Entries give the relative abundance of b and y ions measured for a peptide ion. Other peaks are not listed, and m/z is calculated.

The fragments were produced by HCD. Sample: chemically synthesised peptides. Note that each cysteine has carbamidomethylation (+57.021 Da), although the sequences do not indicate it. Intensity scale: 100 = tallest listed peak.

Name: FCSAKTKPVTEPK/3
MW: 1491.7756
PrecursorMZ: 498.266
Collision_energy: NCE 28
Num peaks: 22
147.113 5 y1
244.166 49 y2
287.166 1 y5^2
308.106 29 b2
335.692 36 y6^2
395.138 3 b3
399.740 1 y7^2
412.210 14 b7^2
460.737 1 b8^2
466.175 2 b4
474.256 8 y4
514.311 3 y9^2
549.830 7 y10^2
573.324 3 y5
593.346 100 y11^2
625.316 30 b11^2
670.377 33 y6
673.361 45 y12^2
695.318 5 b6
798.472 2 y7
823.413 9 b7
899.520 3 y8

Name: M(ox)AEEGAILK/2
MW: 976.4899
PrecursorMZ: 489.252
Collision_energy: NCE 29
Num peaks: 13
147.113 62 y1
219.080 60 b2
260.197 54 y2
348.122 27 b3
373.281 18 y3
380.216 1 y7^2
444.318 9 y4
477.165 5 b4
501.340 49 y5
605.224 12 b6
630.382 66 y6
759.425 100 y7
830.462 51 y8

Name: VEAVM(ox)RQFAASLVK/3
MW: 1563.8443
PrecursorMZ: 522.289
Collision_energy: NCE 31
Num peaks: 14
147.113 18 y1
229.118 36 b2
246.181 9 y2
300.155 10 b3
359.265 1 y3
446.297 3 y4
510.303 5 y9^2
517.334 3 y5
583.821 13 y10^2
633.355 18 y11^2
668.874 100 y12^2
733.395 54 y13^2
735.440 2 y7
1319.678 1 b12

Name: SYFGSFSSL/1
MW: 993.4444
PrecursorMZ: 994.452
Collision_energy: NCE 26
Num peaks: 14
132.102 1 y1
219.134 15 y2
251.103 28 b2
306.166 21 y3
398.171 21 b3
453.234 29 y4
455.193 25 b4
540.266 17 y5
542.225 43 b5
597.288 31 y6
689.293 41 b6
744.356 100 y7
776.325 34 b7
907.420 3 y8

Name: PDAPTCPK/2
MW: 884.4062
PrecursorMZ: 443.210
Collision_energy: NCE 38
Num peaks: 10
147.113 23 y1
213.087 100 b2
244.166 75 y2
284.124 29 b3
301.652 8 y5^2
404.196 44 y3
505.244 15 y4
602.297 66 y5
673.334 40 y6
788.361 36 y7

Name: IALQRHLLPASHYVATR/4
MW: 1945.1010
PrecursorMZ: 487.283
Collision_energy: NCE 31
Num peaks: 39
175.119 8 y1
185.128 17 b2
276.167 2 y2
298.213 1 b3
305.171 3 y5^2
334.510 5 y9^3
347.204 26 y3
360.219 27 b6^2
373.701 15 y6^2
416.761 38 b7^2
417.217 9 y7^2
446.272 49 y4
446.598 9 b12^3
452.735 5 y8^2
455.586 1 y12^3
473.303 19 b8^2
500.953 4 b13^3
501.262 100 y9^2
507.620 3 y13^3
533.975 1 b14^3
550.306 11 y14^3
557.348 5 b10^2
557.804 13 y10^2
588.001 46 y15^3
600.864 10 b11^2
609.336 47 y5
611.680 65 y16^3
614.346 2 y11^2
669.394 5 b12^2
682.875 2 y12^2
719.431 14 b6
746.394 7 y6
832.515 15 b7
833.426 5 y7
904.464 5 y8
945.599 7 b8
1001.516 13 y9
1114.600 1 y10
1200.721 1 b11

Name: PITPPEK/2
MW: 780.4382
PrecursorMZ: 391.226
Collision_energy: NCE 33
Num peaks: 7
147.113 37 y1
211.144 33 b2
312.192 10 b3
373.208 41 y3
470.261 100 y4
571.309 50 y5
684.393 19 y6

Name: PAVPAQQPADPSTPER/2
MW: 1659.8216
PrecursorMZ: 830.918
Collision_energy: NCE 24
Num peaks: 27
169.097 17 b2
175.119 1 y1
268.166 21 b3
365.218 1 b4
401.214 6 y3
436.255 3 b5
485.235 1 y9^2
502.262 1 y4
564.314 6 b6
613.294 1 y11^2
686.347 37 y6
692.373 14 b7
697.339 100 y13^2
746.873 13 y14^2
782.392 1 y15^2
789.425 1 b8
801.374 2 y7
860.462 1 b9
872.411 1 y8
969.464 29 y9
975.489 15 b10
1097.522 7 y10
1225.581 3 y11
1260.622 1 b13
1296.618 2 y12
1393.671 27 y13
1486.717 1 b15

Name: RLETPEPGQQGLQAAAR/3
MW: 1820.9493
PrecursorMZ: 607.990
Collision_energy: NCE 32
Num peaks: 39
175.119 8 y1
246.156 6 y2
258.648 1 y5^2
270.192 1 b2
299.171 4 b5^2
317.193 8 y3
363.693 1 b6^2
388.230 17 y4
399.235 9 b3
407.730 2 y8^2
440.730 1 b8^2
471.759 1 y9^2
500.283 24 b4
504.759 2 b9^2
516.289 24 y5
548.797 33 y11^2
568.788 3 b10^2
597.299 7 b11^2
613.318 1 y12^2
629.373 10 y6
653.841 1 b12^2
661.844 1 y13^2
686.394 54 y7
712.368 1 y14^2
717.870 1 b13^2
726.378 100 b6
753.389 1 b14^2
788.908 1 b15^2
814.453 30 y8
823.431 1 b7
824.426 1 b16^2
880.452 11 b8
942.512 5 y9
999.533 7 y10
1008.511 10 b9
1096.586 5 y11
1136.569 1 b10
1193.591 2 b11
1306.675 1 b12